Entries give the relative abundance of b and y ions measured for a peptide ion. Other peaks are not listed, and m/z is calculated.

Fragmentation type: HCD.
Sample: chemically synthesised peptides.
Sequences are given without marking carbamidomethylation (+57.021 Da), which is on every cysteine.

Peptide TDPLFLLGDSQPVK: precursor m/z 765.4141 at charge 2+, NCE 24
147.113	16 [y1]
217.082	8 [b2]
314.135	9 [b3]
343.234	26 [y3]
427.219	18 [b4]
471.293	16 [y4]
558.325	10 [y5]
574.287	30 [b5]
657.377	100 [y12++]
673.352	15 [y6]
687.371	32 [b6]
730.373	80 [y7]
800.455	26 [b7]
843.457	58 [y8]
857.477	8 [b8]
956.541	53 [y9]
1103.609	32 [y10]
1216.694	8 [y11]

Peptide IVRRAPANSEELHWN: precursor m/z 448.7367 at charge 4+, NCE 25
133.061	7 [y1]
263.185	1 [b4++]
285.145	1 [y4++]
293.515	2 [b8+++]
319.140	6 [y2]
322.526	1 [b9+++]
349.666	1 [y5++]
365.540	1 [b10+++]
369.261	2 [b3]
382.748	18 [b7++]
439.770	81 [b8++]
456.199	13 [y3]
457.704	2 [y7++]
483.286	100 [b9++]
491.936	4 [b13+++]
547.807	52 [b10++]
553.962	4 [b14+++]
569.283	20 [y4]
612.328	14 [b11++]
668.870	8 [b12++]
698.326	36 [y5]
737.400	4 [b13++]
827.368	3 [y6]

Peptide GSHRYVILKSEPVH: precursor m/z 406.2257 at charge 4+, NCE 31
145.061	5 [b2]
156.077	100 [y1]
176.603	6 [y3++]
219.614	6 [b4++]
255.145	11 [y2]
282.120	2 [b3]
284.640	2 [y5++]
301.146	11 [b5++]
348.687	6 [y6++]
350.680	31 [b6++]
352.198	57 [y3]
381.221	3 [b10+++]
405.229	5 [y7++]
407.222	19 [b7++]
424.235	3 [b11+++]
438.221	6 [b4]
447.594	5 [y11+++]
456.586	3 [b12+++]
461.771	4 [y8++]
463.764	8 [b8++]
481.241	3 [y4]
489.609	1 [b13+++]
493.281	9 [y12+++]
511.306	2 [y9++]
522.291	1 [y13+++]
527.811	1 [b9++]
568.273	20 [y5]
571.327	2 [b10++]
592.837	1 [y10++]
601.284	6 [b5]
635.849	2 [b11++]
684.375	1 [b12++]
696.367	7 [y6]
700.353	16 [b6]
809.452	2 [y7]
813.437	15 [b7]
926.521	6 [b8]

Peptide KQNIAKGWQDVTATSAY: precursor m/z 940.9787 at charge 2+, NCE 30
182.081	61 [y1]
253.118	50 [y2]
257.161	24 [b2]
340.150	22 [y3]
371.204	22 [b3]
484.288	58 [b4]
512.235	17 [y5]
555.325	73 [b5]
585.307	55 [b10++]
634.841	53 [b11++]
683.420	56 [b6]
685.365	43 [b12++]
720.883	100 [b13++]
771.407	64 [b14++]
814.923	40 [b15++]
850.442	57 [b16++]
926.521	46 [b8]
1054.579	43 [b9]
1169.606	29 [b10]
1268.675	52 [b11]
1369.722	24 [b12]
1440.759	20 [b13]

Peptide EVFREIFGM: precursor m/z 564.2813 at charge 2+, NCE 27
150.058	59 [y1]
207.080	100 [y2]
229.118	14 [b2]
331.169	1 [b5++]
354.148	38 [y3]
376.187	1 [b3]
387.711	4 [b6++]
461.245	1 [b7++]
467.232	1 [y4]
489.756	2 [b8++]
499.760	1 [y8++]
532.288	4 [b4]
661.330	11 [b5]
752.376	10 [y6]
774.414	67 [b6]
899.444	66 [y7]
921.483	85 [b7]
978.504	40 [b8]
998.513	2 [y8]

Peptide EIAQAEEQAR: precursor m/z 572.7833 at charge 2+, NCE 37
175.119	20 [y1]
243.134	18 [b2]
246.156	8 [y2]
314.171	3 [b3]
374.215	17 [y3]
442.230	1 [b4]
503.257	27 [y4]
513.267	1 [b5]
632.300	42 [y5]
703.337	100 [y6]
831.396	31 [y7]
902.433	83 [y8]

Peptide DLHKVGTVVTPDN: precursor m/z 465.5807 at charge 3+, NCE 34
133.061	100 [y1]
229.118	8 [b2]
248.088	3 [y2]
345.140	14 [y3]
366.177	14 [b3]
376.208	2 [b7++]
425.743	14 [b8++]
475.277	10 [b9++]
494.272	8 [b4]
525.801	10 [b10++]
593.341	6 [b5]
631.841	2 [b12++]
650.362	2 [b6]
751.410	3 [b7]
850.478	8 [b8]
949.547	4 [b9]
1050.594	1 [b10]

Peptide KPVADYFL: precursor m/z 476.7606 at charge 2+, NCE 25
132.102	56 [y1]
226.155	2 [b2]
279.170	18 [y2]
325.223	4 [b3]
337.679	1 [b6++]
396.261	2 [b4]
411.213	2 [b7++]
442.234	1 [y3]
511.287	9 [b5]
674.351	100 [b6]
821.419	100 [b7]

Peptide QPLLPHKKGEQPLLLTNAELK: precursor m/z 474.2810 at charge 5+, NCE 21
147.113	8 [y1]
230.642	5 [y4++]
260.197	24 [y2]
287.663	11 [y5++]
338.187	23 [y6++]
389.239	18 [y3]
394.729	5 [y7++]
451.926	2 [b12+++]
460.277	51 [y4]
489.621	11 [b13+++]
527.315	18 [b14+++]
556.340	7 [y10++]
564.830	31 [b10++]
565.010	8 [b15+++]
574.320	100 [y5]
675.367	54 [y6]
677.385	8 [b12++]
733.928	5 [b13++]
777.448	8 [y14++]
788.451	10 [y7]
790.470	8 [b14++]
901.535	2 [y8]

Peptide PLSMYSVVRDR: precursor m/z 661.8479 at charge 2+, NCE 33
175.119	100 [y1]
211.144	31 [b2]
290.146	9 [y2]
298.176	31 [b3]
429.217	11 [b4]
446.247	2 [y3]
447.743	4 [y7++]
513.263	8 [y8++]
545.315	3 [y4]
556.779	29 [y9++]
592.280	4 [b5]
613.322	20 [y10++]
679.312	3 [b6]
731.416	12 [y6]
877.449	18 [b8]
894.479	9 [y7]
1025.520	5 [y8]
1033.550	4 [b9]
1112.552	17 [y9]
1148.577	57 [b10]
1225.636	2 [y10]